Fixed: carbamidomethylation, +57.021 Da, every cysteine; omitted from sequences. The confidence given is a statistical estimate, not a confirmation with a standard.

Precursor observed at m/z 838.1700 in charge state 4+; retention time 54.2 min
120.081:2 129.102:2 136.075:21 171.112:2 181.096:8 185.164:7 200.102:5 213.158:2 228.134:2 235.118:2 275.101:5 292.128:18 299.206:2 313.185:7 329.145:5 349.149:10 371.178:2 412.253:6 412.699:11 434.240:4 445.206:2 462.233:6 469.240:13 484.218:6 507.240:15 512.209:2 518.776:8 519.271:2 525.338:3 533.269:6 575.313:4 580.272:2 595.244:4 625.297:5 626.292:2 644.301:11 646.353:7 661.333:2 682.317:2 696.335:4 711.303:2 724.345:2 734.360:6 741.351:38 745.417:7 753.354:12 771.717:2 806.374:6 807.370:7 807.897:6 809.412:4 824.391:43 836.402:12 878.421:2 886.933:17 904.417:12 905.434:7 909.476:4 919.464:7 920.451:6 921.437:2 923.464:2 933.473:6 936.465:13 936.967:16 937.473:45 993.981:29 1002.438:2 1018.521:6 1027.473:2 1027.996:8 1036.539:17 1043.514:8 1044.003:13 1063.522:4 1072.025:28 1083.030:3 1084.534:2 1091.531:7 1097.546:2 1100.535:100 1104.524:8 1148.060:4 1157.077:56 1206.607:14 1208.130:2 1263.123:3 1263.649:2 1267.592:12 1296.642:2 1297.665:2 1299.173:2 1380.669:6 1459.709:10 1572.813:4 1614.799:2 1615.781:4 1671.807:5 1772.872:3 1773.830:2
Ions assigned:
129.102  y1-H2O
136.075  imm. Y
171.112  internal-IG
185.164  internal-LV-CO
200.102  internal-GAA
213.158  internal-LV
228.134  internal-LGG
235.118  internal-PH
275.101  b2-NH3
292.128  b2
313.185  internal-IGAA
329.145  internal-GGVD
349.149  b3
371.178  y7²⁺
462.233  internal-QGYI
484.218  a4
507.240  y5
512.209  b4
595.244  internal-PHGSTD
625.297  b5
626.292  y6-H2O
644.301  y6
682.317  b6
741.351  y7
753.354  b7
771.717  y22³⁺
806.374  b8-H2O
807.370  b8-NH3
807.897  y14²⁺
824.391  b8
836.402  y15²⁺
878.421  y16-NH3²⁺
886.933  y16²⁺
904.417  y8
909.476  a9
919.464  b9-H2O
920.451  b9-NH3
936.465  y17²⁺
936.967  y17²⁺ M+1
937.473  b9
993.981  y18²⁺
1018.521  b10-H2O
1036.539  b10
1043.514  y19²⁺
1063.522  y20-NH3²⁺
1072.025  y20²⁺
1091.531  y21-H2O²⁺
1100.535  y21²⁺
1104.524  y10
1148.060  y22-H2O²⁺
1157.077  y22²⁺
1206.607  y23²⁺
1267.592  y11
1380.669  y12
1614.799  y14
1671.807  y15
1772.872  y16
Proposed peptide: YQGYIGAALVLGGVDVTGPHLYSIYPHGSTDK selected as M+1
Posterior probability: 0.90
Theoretical neutral mass: 3347.6826 Da | Source protein: Proteasome subunit beta type-7 (PSMB7, Q99436) | Position in protein: 133-164 | Taxon: Homo sapiens

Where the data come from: The sample material stems from Homo sapiens. The proteins had been digested by trypsin. Precursors were fragmented using HCD.